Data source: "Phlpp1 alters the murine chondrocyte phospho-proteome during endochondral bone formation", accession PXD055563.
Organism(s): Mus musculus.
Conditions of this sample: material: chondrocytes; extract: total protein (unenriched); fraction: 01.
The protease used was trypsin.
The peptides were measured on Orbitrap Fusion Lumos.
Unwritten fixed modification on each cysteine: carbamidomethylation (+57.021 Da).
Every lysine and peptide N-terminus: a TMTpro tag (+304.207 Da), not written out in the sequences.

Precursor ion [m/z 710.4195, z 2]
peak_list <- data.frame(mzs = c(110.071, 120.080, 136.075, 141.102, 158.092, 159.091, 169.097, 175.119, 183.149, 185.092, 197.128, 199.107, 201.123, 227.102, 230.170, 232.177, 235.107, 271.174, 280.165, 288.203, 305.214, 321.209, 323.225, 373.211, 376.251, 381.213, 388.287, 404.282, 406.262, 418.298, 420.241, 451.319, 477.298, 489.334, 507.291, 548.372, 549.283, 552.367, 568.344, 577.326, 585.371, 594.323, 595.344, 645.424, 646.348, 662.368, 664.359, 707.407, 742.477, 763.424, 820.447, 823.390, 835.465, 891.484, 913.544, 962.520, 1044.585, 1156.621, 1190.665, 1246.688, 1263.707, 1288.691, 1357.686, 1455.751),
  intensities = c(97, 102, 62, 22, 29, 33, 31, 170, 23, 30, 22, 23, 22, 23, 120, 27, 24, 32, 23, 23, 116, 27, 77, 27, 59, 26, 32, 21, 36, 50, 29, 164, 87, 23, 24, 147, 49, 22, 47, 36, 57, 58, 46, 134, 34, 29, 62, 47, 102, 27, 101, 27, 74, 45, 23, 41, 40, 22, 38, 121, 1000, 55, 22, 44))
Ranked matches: {"AMSLQPSILR": "almost certain, 99%"}
Calculated mass: 1418.8240 Da | Explained intensity: 19% | Bond coverage: 7 of 9 | Precursor neutral mass: 1418.824 Da | Order taken from the database: P6-I8
Ions assigned:
158.092 → y1-NH3
175.119 → y1
271.174 → y2-NH3
288.203 → y2
305.214 → whole tag
376.251 → b1
507.291 → b2
568.344 → y5-NH3
585.371 → y5
594.323 → b3
707.407 → b4
835.465 → b5
913.544 → y8
1044.585 → y9